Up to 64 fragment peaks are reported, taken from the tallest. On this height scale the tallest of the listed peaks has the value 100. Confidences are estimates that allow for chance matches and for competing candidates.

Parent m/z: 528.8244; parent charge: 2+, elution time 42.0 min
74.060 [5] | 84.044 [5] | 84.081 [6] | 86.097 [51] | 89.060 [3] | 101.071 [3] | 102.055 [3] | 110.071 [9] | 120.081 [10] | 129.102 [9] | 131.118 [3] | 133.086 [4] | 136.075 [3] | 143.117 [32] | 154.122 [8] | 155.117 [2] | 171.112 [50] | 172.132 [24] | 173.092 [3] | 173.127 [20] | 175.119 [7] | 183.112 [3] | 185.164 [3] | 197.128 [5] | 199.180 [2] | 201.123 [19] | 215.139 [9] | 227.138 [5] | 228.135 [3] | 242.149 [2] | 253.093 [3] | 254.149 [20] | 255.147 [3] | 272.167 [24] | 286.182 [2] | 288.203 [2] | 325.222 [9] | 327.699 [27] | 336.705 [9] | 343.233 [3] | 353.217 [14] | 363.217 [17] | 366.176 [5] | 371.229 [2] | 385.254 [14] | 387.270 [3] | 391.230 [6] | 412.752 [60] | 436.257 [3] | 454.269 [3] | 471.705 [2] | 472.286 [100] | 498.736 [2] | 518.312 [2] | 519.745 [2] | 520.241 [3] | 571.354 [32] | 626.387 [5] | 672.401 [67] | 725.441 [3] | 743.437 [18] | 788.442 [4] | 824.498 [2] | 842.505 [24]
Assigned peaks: a1 (74.060) | imm(L/I) (86.097) | int AV-CO (143.117) | int AV (171.112) | int LS-CO (173.127) | y1 (175.119) | int LS-H2O (183.112) | b2-H2O (197.128) | int LS (201.123) | b2 (215.139) | y2-NH3 (255.147) | y2 (272.167) | y5++ (286.182) | int LSAV (371.229) | y3 (385.254) | y8-H2O++ (412.752) | y4 (472.286) | y5 (571.354) | y8-H2O (824.498) | y8 (842.505)
Best candidate: TLLSAVSLPR
Match confidence: 99%
Molecular formula: C47H85N13O14
Calculated mass: 1055.6339 Da
Precursor error: +0.3 ppm
Share of listed intensity explained: 58%
Bond coverage: 6 of 9
Observed mass: 1055.634 Da

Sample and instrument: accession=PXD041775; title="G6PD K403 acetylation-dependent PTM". Sample species: Homo sapiens. The sample: strain: HEK293T; material: immunoprecipitated Flag-tagged G6PD (gel band); extract: anti-Flag immunoprecipitation, in-gel tryptic digest. The enzyme used for digestion was trypsin. Instrument: Q Exactive (fragmentation by HCD).